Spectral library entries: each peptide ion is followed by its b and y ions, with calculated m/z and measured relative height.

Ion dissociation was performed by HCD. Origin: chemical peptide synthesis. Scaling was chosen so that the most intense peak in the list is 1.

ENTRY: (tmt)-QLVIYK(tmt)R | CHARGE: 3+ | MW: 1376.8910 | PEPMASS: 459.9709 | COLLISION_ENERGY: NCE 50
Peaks
#1 '175.119': 0.400 y_1
#2 '358.229': 1.000 b_1
#3 '471.313': 0.540 b_2
#4 '570.381': 0.210 b_3
#5 '683.465': 0.040 b_4
#6 '695.440': 0.010 y_3
#7 '808.524': 0.020 y_4
#8 '846.529': 0.010 b_5
#9 '907.593': 0.010 y_5
$$$$

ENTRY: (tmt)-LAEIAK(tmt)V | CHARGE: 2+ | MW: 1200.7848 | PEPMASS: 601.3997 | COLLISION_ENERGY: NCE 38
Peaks
#1 '343.254': 0.820 b_1
#2 '414.291': 0.430 b_2
#3 '430.276': 0.020 y_6²⁺
#4 '475.344': 0.320 y_2
#5 '542.860': 0.600 b_6²⁺
#6 '543.334': 1.000 b_3
#7 '546.381': 0.590 y_3
#8 '656.418': 0.460 b_4
#9 '659.465': 0.370 y_4
#10 '727.455': 0.340 b_5
#11 '788.508': 0.260 y_5
#12 '859.545': 0.620 y_6
$$$$

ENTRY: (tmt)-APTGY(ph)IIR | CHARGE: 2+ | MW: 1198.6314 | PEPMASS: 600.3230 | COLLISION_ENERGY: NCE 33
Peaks
#1 '175.119': 0.660 y_1
#2 '288.203': 0.050 y_2
#3 '301.207': 1.000 b_1
#4 '398.260': 0.010 b_2
#5 '401.287': 0.020 y_3
#6 '450.223': 0.080 y_7²⁺
#7 '499.308': 0.040 b_3
#8 '556.329': 0.060 b_4
#9 '701.338': 0.030 y_5
#10 '799.359': 0.120 b_5
#11 '802.386': 0.020 y_6
#12 '899.439': 0.440 y_7
#13 '912.443': 0.140 b_6
#14 '1025.527': 0.130 b_7
$$$$

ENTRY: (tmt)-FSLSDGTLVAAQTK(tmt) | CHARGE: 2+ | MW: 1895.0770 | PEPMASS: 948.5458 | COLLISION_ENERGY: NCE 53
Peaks
#1 '376.276': 0.240 y_1
#2 '377.239': 1.000 b_1
#3 '464.271': 0.910 b_2
#4 '477.323': 0.150 y_2
#5 '559.343': 0.060 y_9²⁺
#6 '577.355': 0.220 b_3
#7 '605.382': 0.030 y_3
#8 '664.387': 0.150 b_4
#9 '676.419': 0.040 y_4
#10 '779.414': 0.410 b_5
#11 '836.435': 0.240 b_6
#12 '937.483': 0.180 b_7
#13 '1050.567': 0.030 b_8
$$$$

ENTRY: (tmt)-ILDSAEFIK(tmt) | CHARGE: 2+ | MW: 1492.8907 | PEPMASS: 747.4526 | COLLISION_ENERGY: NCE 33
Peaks
#1 '343.254': 0.630 b_1
#2 '376.276': 0.650 y_1
#3 '456.338': 0.360 b_2
#4 '489.360': 0.220 y_2
#5 '571.365': 1.000 b_3
#6 '636.428': 0.370 y_3
#7 '658.397': 0.160 b_4
#8 '729.434': 0.150 b_5
#9 '765.471': 0.180 y_4
#10 '836.508': 0.160 y_5
#11 '858.477': 0.360 b_6
#12 '923.540': 0.900 y_6
#13 '1005.545': 0.290 b_7
#14 '1038.567': 0.330 y_7
#15 '1118.630': 0.260 b_8
#16 '1151.651': 0.650 y_8
$$$$

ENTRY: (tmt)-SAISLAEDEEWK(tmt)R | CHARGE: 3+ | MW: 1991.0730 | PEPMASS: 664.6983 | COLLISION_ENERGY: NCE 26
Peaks
#1 '175.119': 0.120 y_1
#2 '317.202': 0.040 b_1
#3 '359.732': 0.190 y_3²⁺
#4 '388.239': 0.050 b_2
#5 '424.253': 0.190 y_4²⁺
#6 '488.774': 1.000 y_5²⁺
#7 '501.323': 0.070 b_3
#8 '546.288': 0.240 y_6²⁺
#9 '588.355': 0.060 b_4
#10 '646.328': 0.040 y_8²⁺
#11 '701.440': 0.150 b_5
#12 '746.386': 0.080 y_10²⁺
#13 '772.477': 0.060 b_6
#14 '802.928': 0.080 y_11²⁺
#15 '838.446': 0.090 y_12²⁺
#16 '901.519': 0.130 b_7
#17 '909.488': 0.190 b_12²⁺
#18 '1016.546': 0.380 b_8
#19 '1145.589': 0.080 b_9
#20 '1274.631': 0.080 b_10
$$$$

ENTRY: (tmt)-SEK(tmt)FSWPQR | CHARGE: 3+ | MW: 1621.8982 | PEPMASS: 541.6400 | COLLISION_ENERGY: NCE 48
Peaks
#1 '175.119': 1.000 y_1
#2 '303.178': 0.070 y_2
#3 '317.202': 0.180 b_1
#4 '400.230': 0.450 y_3
#5 '402.255': 0.310 b_3²⁺
#6 '446.245': 0.260 b_2
#7 '475.789': 0.260 b_4²⁺
#8 '519.305': 0.440 b_5²⁺
#9 '586.310': 0.120 y_4
#10 '589.338': 0.050 y_7²⁺
#11 '612.345': 0.040 b_6²⁺
#12 '673.342': 0.100 y_5
#13 '724.901': 0.020 b_8²⁺
#14 '803.503': 0.020 b_3
#15 '820.410': 0.070 y_6
$$$$

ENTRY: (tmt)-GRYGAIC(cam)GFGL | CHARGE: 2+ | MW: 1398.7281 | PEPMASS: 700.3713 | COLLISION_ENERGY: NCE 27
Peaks
#1 '132.102': 0.040 y_1
#2 '189.123': 0.140 y_2
#3 '336.192': 0.070 y_3
#4 '393.213': 0.040 y_4
#5 '424.253': 0.120 b_6²⁺
#6 '443.293': 0.040 b_2
#7 '504.268': 0.190 b_7²⁺
#8 '532.779': 0.220 b_8²⁺
#9 '553.244': 0.150 y_5
#10 '606.313': 1.000 b_9²⁺
#11 '634.824': 0.760 b_10²⁺
#12 '734.415': 0.040 b_5
#13 '847.499': 0.140 b_6
#14 '1064.551': 0.050 b_8
#15 '1211.619': 0.030 b_9
$$$$

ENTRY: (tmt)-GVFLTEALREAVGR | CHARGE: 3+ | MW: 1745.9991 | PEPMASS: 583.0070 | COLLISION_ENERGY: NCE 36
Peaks
#1 '175.119': 0.470 y_1
#2 '232.140': 0.160 y_2
#3 '287.192': 0.110 b_1
#4 '331.209': 0.100 y_3
#5 '344.198': 0.060 y_6²⁺
#6 '386.260': 0.300 b_2
#7 '400.741': 0.060 y_7²⁺
#8 '402.246': 0.320 y_4
#9 '436.259': 1.000 y_8²⁺
#10 '500.780': 0.050 y_9²⁺
#11 '531.289': 0.370 y_5
#12 '533.328': 0.610 b_3
#13 '551.304': 0.060 y_10²⁺
#14 '607.846': 0.070 y_11²⁺
#15 '608.866': 0.140 b_9²⁺
#16 '646.413': 0.390 b_4
#17 '673.388': 0.160 b_10²⁺
#18 '681.380': 0.180 y_12²⁺
#19 '687.390': 0.010 y_6
#20 '708.906': 0.260 b_11²⁺
#21 '730.915': 0.080 y_13²⁺
#22 '747.460': 0.190 b_5
#23 '758.440': 0.230 b_12²⁺
#24 '786.951': 0.320 b_13²⁺
#25 '800.474': 0.010 y_7
#26 '871.511': 0.020 y_8
#27 '876.503': 0.280 b_6
#28 '947.540': 0.150 b_7
#29 '1060.624': 0.030 b_8
#30 '1101.601': 0.010 y_10
#31 '1345.768': 0.020 b_10
#32 '1416.805': 0.020 b_11
$$$$

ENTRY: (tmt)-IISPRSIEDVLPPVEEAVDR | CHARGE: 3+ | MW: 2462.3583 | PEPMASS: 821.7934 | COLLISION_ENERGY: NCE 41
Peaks
#1 '175.119': 0.440 y_1
#2 '195.111': 0.030 y_3²⁺
#3 '290.146': 0.040 y_2
#4 '343.254': 0.150 b_1
#5 '389.214': 0.020 y_3
#6 '398.766': 0.070 b_5²⁺
#7 '442.282': 0.010 b_6²⁺
#8 '456.338': 0.120 b_2
#9 '457.733': 0.030 y_8²⁺
#10 '460.251': 0.170 y_4
#11 '498.824': 0.020 b_7²⁺
#12 '506.259': 0.120 y_9²⁺
#13 '543.370': 0.150 b_3
#14 '563.345': 0.090 b_8²⁺
#15 '589.294': 0.110 y_5
#16 '620.859': 1.000 b_9²⁺
#17 '670.393': 0.240 b_10²⁺
#18 '718.337': 0.090 y_6
#19 '726.935': 0.270 b_11²⁺
#20 '775.461': 0.050 b_12²⁺
#21 '817.405': 0.070 y_7
#22 '873.522': 0.010 b_14²⁺
#23 '914.458': 0.200 y_8
#24 '961.005': 0.010 y_17²⁺
#25 '1002.564': 0.010 b_16²⁺
#26 '1011.511': 0.300 y_9
#27 '1061.063': 0.020 y_19²⁺
#28 '1124.595': 0.050 y_10
#29 '1223.663': 0.160 y_11
#30 '1240.710': 0.140 b_9
#31 '1339.778': 0.030 b_10
#32 '1452.862': 0.030 b_11
#33 '1467.733': 0.010 y_13
$$$$

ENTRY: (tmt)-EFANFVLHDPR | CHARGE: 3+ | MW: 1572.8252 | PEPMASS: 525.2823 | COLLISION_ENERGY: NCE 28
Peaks
#1 '175.119': 0.040 y_1
#2 '262.632': 0.050 y_4²⁺
#3 '272.172': 1.000 y_2
#4 '319.174': 0.040 y_5²⁺
#5 '368.709': 0.020 y_6²⁺
#6 '387.199': 0.020 y_3
#7 '506.281': 0.010 b_2
#8 '524.258': 0.120 y_4
#9 '577.318': 0.050 b_3
#10 '594.324': 0.050 b_8²⁺
#11 '637.342': 0.160 y_5
#12 '651.838': 0.980 b_9²⁺
#13 '691.361': 0.180 b_4
#14 '736.410': 0.040 y_6
#15 '838.430': 0.150 b_5
#16 '937.498': 0.090 b_6
#17 '1050.582': 0.060 b_7
$$$$

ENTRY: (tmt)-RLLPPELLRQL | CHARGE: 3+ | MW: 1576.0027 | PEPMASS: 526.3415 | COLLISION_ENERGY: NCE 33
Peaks
#1 '132.102': 0.050 y_1
#2 '193.639': 0.140 b_1²⁺
#3 '250.181': 0.170 b_2²⁺
#4 '260.160': 0.050 y_2
#5 '306.723': 0.470 b_3²⁺
#6 '321.719': 0.020 y_5²⁺
#7 '355.250': 0.580 b_4²⁺
#8 '386.271': 0.040 b_1
#9 '403.776': 0.150 b_5²⁺
#10 '416.262': 0.080 y_3
#11 '434.766': 0.150 y_7²⁺
#12 '468.297': 0.570 b_6²⁺
#13 '483.293': 1.000 y_8²⁺
#14 '499.355': 0.050 b_2
#15 '524.839': 0.570 b_7²⁺
#16 '529.346': 0.220 y_4
#17 '581.381': 0.300 b_8²⁺
#18 '612.439': 0.230 b_3
#19 '642.430': 0.310 y_5
#20 '659.432': 0.150 b_9²⁺
#21 '771.472': 0.210 y_6
#22 '868.525': 0.660 y_7
#23 '935.588': 0.040 b_6
#24 '965.578': 0.310 y_8
#25 '1078.662': 0.020 y_9
#26 '1191.746': 0.020 y_10
$$$$

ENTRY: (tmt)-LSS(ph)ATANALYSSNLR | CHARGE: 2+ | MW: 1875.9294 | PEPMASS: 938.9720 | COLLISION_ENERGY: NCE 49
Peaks
#1 '175.119': 1.000 y_1
#2 '288.203': 0.200 y_2
#3 '343.254': 0.840 b_1
#4 '402.246': 0.070 y_3
#5 '430.286': 0.300 b_2
#6 '489.278': 0.050 y_4
#7 '576.310': 0.070 y_5
#8 '739.373': 0.080 y_6
#9 '852.457': 0.040 y_7
#10 '923.495': 0.060 y_8
#11 '1108.575': 0.030 y_10
#12 '1280.659': 0.020 y_12
$$$$